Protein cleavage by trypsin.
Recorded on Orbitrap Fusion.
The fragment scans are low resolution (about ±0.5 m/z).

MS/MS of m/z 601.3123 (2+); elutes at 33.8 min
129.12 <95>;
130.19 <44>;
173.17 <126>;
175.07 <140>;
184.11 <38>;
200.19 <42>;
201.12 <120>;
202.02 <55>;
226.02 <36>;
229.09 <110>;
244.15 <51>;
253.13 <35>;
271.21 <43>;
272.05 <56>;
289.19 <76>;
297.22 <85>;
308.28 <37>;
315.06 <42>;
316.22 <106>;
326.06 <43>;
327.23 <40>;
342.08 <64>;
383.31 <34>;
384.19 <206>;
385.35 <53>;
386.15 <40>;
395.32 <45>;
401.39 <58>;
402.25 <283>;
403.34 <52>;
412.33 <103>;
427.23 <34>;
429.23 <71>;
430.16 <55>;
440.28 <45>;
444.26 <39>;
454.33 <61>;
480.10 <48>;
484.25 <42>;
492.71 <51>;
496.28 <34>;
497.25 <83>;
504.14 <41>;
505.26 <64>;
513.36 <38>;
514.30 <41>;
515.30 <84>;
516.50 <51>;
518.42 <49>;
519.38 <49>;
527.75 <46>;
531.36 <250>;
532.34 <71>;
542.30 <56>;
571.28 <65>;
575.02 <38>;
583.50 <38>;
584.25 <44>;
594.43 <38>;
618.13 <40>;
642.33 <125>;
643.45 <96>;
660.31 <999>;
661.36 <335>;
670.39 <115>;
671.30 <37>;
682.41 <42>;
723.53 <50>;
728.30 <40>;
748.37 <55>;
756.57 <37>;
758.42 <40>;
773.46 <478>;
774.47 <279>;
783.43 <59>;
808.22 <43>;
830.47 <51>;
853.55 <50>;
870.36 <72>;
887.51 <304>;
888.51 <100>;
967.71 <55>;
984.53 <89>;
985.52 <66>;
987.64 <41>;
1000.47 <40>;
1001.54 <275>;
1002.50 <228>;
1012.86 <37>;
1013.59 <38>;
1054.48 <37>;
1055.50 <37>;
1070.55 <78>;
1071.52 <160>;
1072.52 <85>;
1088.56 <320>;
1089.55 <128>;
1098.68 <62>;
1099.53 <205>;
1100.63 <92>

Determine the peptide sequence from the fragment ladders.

Precursor m/z 601.3123 at 2+ works out to 1200.610 Da neutral mass.

y-ion ladder, read starting at the C-terminus, from H2O plus a proton (19.018):
y1 175.07: +156.05 = R
y2 289.19: +114.12 = N
y3 402.25: +113.06 = L/I
y4 531.36: +129.11 = E
y5 660.31: +128.95 = E
y6 773.46: +113.15 = L/I
y7 887.51: +114.05 = N
y8 1001.54: +114.03 = N
y9 1088.56: +87.02 = S
Last y ion to MH+: 113.06 = L/I

b series (read from the N-terminus; start 1.007, a proton):
b2 201.12: +200.11 = maybe A + E, or L/I + S, or T + V; order not shown
b4 429.23: +228.11 = maybe D + L/I, or E + V, or M + P, or N + N; order not shown
b5 542.30: +113.07 = L/I

The peptide matched here is LSNNIEELNR; its mass is calculated as 1200.610 Da. Note that the steps do not separate L from I.

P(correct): 0.99
Matched peaks: [(175.07, "y1 +R"), (289.19, "y2 +N"), (402.25, "y3 +L"), (531.36, "y4 +E"), (660.31, "y5 +E"), (773.46, "y6 +I"), (887.51, "y7 +N"), (1001.54, "y8 +N"), (1088.56, "y9 +S"), (201.12, "b2 +LS"), (429.23, "b4 +NN"), (542.30, "b5 +I"), (271.21, "y2-H2O"), (384.19, "y3-H2O"), (513.36, "y4-H2O"), (642.33, "y5-H2O"), (984.53, "y8-NH3"), (1070.55, "y9-H2O"), (1071.52, "y9-NH3"), (297.22, "b3-H2O"), (412.33, "b4-NH3"), (783.43, "b7-NH3"), (173.17, "a2"), (385.35, "y3-H2O 13C"), (403.34, "y3 13C"), (532.34, "y4 13C"), (661.36, "y5 13C"), (774.47, "y6 13C"), (888.51, "y7 13C"), (985.52, "y8-NH3 13C"), (1072.52, "y9-NH3 13C"), (1089.55, "y9 13C")]